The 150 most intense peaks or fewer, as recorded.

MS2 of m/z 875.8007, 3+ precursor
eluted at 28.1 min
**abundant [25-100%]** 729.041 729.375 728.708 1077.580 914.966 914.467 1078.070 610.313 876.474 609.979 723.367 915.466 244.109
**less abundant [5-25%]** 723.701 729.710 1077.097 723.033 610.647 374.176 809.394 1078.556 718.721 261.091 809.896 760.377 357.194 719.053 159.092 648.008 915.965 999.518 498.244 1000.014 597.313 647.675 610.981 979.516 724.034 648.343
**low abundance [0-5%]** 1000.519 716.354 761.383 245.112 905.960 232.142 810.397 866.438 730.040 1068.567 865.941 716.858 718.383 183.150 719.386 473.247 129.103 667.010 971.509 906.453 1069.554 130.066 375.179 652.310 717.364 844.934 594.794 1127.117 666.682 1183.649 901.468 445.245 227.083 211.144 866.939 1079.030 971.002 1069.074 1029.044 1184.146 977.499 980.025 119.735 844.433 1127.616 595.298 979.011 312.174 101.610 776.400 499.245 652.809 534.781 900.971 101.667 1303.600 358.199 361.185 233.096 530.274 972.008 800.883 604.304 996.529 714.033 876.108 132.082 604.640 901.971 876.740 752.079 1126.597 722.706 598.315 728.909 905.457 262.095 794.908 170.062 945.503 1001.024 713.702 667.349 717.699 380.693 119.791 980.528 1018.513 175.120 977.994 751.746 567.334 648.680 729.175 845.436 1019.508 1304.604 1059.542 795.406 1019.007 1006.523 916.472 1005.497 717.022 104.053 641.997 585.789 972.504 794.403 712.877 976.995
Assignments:
  175.120 y1 +R
  232.142 y2 +G
  794.403 y7
  844.433 y15^2
  900.971 y16^2 +I
  979.011 y18^2 +GV
  1077.097 y20^2 +PV
  1126.597 y21^2 +V
  261.091 b2 +ME
  374.176 b3 +L
  473.247 b4 +V
  723.367 y13-18^2
  1068.567 y20-17^2
  233.096 a2
  104.053 Imm-M
  262.095 b2 isotope
  375.179 b3 isotope
  844.934 y15^2 isotope
  845.436 y15^2 2nd isotope
  901.468 y16^2 isotope
  901.971 y16^2 2nd isotope
  1069.074 y20-17^2 isotope
Candidate: MELVPVGVIHSPYRVPGEAPHQGR (90%)
PTMs: none | Calculated mass: 2624.3646 Da | Mass error: +6.0 ppm | Matched intensity: 10% | Precursor neutral mass: 2624.380 Da | Order not fixed by the main ion series: M1-E2, P5-V6, G7-V8, H10-G17, E18-Q22

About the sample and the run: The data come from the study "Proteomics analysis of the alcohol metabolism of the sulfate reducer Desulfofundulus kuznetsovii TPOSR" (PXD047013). Sample: Desulfofundulus sp. TPOSR. The sample: strain: TPOSR (DSM 110707); genome: GCF_011393055.1; material: cells; treatment: lactate (20 mM) as electron donor; time: mid-exponential phase. Proteins were proteolysed with trypsin. Setup: Orbitrap Exploris 480, HCD.